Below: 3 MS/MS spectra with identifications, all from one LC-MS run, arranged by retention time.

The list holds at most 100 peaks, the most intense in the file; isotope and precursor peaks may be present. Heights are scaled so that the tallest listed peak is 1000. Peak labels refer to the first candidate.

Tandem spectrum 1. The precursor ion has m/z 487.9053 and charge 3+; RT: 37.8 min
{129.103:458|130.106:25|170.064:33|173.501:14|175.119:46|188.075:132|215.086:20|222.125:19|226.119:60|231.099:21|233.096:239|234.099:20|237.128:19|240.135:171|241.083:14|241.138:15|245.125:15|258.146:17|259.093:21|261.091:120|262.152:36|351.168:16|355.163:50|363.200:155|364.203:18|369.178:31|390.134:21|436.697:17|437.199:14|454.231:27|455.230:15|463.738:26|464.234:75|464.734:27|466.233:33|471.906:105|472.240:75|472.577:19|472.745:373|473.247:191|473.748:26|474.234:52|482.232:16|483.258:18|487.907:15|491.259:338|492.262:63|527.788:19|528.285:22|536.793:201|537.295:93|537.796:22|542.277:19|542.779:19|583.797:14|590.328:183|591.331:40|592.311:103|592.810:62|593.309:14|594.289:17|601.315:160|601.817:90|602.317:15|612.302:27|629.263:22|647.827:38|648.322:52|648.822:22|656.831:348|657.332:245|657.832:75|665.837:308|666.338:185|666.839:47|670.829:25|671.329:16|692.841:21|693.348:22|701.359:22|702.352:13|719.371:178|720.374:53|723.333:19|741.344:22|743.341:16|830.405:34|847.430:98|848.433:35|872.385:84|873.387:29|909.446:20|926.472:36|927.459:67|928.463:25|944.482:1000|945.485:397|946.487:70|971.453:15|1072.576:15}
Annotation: y1 +R (175.119), y2 +S (262.152), y3 +T (363.200), y4 +Q (491.259), y5 +V (590.328), y6 +E (719.371), y7 +Q (847.430), y8 +P (944.482), y8^2 (472.745), y9 +K (1072.576), y9^2 (536.793), y10^2 +E (601.315), y11^2 +E (665.837), b2 +ME (261.091), b3 +E (390.134), b6 +KPQ (743.341), b7 +E (872.385), b7^2 (436.697), b8 +V (971.453), y2-NH3 (245.125), y4-H2O (473.247), y4-NH3 (474.234), y4-H2O^2 (237.128), y6-H2O (701.359), y7-NH3 (830.405), y8-H2O (926.472), y8-NH3 (927.459), y8-H2O^2 (463.738), y8-NH3^2 (464.234), y9-H2O^2 (527.788), y9-NH3^2 (528.285), y10-H2O^2 (592.311), y11-H2O^2 (656.831), a2 (233.096), precursor-NH3^3 (482.232), precursor^3 (487.907), int. PQ (226.119), int. EE-CO (231.099), int. EK-H2O (240.135), int. EE-H2O (241.083), int. EK (258.146), int. EE (259.093), int. PQE (355.163), int. PQEV (454.231), int. EKPQ (483.258), a2 isotope (234.099), int. EK-H2O isotope (241.138), y3 isotope (364.203), b7^2 isotope (437.199), int. PQEV isotope (455.230), y8-NH3^2 isotope (464.734), y4 isotope (492.262), y9^2 isotope (537.295), y9^2 2nd isotope (537.796), y5 isotope (591.331), y10-H2O^2 isotope (592.810), y10-H2O^2 2nd isotope (593.309), y10^2 isotope (601.817), y10^2 2nd isotope (602.317), y11-H2O^2 isotope (657.332), y11-H2O^2 2nd isotope (657.832), y11^2 isotope (666.338), y11^2 2nd isotope (666.839), y6 isotope (720.374), y7 isotope (848.433), b7 isotope (873.387), y8-NH3 isotope (928.463), y8 isotope (945.485), y8 2nd isotope (946.487)
Best hit: MEEKPQEVQTSR - near certain, 99%
Bonds covered: 11 of 11
From protein: NAD-dependent protein deacetylase sirtuin-1 (SIRT1, Q96EB6)
Organism: Homo sapiens

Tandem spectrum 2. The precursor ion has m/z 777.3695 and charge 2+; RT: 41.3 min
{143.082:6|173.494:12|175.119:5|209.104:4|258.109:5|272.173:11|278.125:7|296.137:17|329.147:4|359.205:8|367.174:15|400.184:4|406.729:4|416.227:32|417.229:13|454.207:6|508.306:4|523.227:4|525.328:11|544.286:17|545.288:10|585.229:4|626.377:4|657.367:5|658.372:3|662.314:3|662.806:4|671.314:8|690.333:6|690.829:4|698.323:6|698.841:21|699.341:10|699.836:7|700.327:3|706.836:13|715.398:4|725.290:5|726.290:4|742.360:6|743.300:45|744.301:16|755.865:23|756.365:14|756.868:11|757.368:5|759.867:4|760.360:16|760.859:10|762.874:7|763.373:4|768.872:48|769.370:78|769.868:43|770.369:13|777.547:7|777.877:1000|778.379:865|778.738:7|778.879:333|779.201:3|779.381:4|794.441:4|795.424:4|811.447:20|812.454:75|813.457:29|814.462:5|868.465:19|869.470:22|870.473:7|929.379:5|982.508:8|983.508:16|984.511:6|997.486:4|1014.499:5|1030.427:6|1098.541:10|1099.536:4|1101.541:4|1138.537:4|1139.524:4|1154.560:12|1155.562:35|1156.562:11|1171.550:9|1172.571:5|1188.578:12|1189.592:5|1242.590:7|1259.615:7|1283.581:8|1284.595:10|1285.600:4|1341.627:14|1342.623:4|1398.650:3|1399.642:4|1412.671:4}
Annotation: y1 +R (175.119), y3 +PS (359.205), y4 +G (416.227), y5 +Q (544.286), y6 +L (657.367), y8 +PG (811.447), y9 +G (868.465), y10 +N (982.508), y12 +GD (1154.560), b2 +AA (143.082), b5 +AGE (400.184), b9 (743.300), b9-H2O (725.290), int. AGE (258.109), int. AAGE (329.147), y4 isotope (417.229), y5 isotope (545.288), y6 isotope (658.372), b9-H2O isotope (726.290), b9 isotope (744.301)
Best hit: AAAGEGDNGPGLQGPSR - near certain, 99%
Bonds covered: 10 of 16
From protein: NAD-dependent protein deacetylase sirtuin-1 (SIRT1, Q96EB6)
Organism: Homo sapiens

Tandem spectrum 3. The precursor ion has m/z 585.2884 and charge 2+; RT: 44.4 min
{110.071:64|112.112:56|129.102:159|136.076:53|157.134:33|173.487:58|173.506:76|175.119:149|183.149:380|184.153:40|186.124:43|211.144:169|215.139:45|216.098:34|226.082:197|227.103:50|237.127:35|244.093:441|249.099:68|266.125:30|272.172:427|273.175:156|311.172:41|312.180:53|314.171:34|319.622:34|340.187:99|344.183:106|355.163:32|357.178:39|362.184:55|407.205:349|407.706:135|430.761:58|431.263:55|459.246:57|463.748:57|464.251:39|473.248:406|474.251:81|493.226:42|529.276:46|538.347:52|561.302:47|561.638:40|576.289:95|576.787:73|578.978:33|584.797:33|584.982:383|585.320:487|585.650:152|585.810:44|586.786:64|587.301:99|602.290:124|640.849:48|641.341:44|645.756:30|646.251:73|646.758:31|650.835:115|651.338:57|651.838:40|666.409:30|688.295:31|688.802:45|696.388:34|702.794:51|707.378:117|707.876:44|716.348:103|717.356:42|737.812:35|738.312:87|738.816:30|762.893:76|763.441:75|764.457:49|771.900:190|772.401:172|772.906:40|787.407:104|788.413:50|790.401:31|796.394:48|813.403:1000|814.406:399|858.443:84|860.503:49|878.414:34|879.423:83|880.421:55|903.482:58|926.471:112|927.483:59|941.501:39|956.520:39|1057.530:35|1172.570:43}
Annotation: y1 +R (175.119), y2 +H (312.180), y3 +F (459.246), y4 +Q (587.301), y5 +E (716.348), y6 +P (813.403), y6^2 (407.205), y7^2 +L (463.748), b2 +EN (244.093), b3 +L (357.178), b2-H2O (226.082), a2 (216.098), precursor-H2O^2 (576.289), int. LPE (340.187), int. PEQ (355.163), H immonium (110.071), y6^2 isotope (407.706), y7^2 isotope (464.251), precursor-H2O^2 isotope (576.787), y5 isotope (717.356), y6 isotope (814.406)
Best hit: ENLPEQFHR - near certain, 99%
Bonds covered: 7 of 8
From protein: NAD-dependent protein deacetylase sirtuin-1 (SIRT1, Q96EB6)
Organism: Homo sapiens

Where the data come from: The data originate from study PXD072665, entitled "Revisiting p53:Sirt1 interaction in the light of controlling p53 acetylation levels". Sampled organism(s): Homo sapiens. The sample: material: recombinant acetylated p53 with Sirt1; genotype: p53 wild type (tetrameric), acetylated by p300; treatment: Sirt1 deacetylation with NAD+; time: 0 min after Sirt1 addition; extract: ArgC digest. Fragment ions were generated by HCD.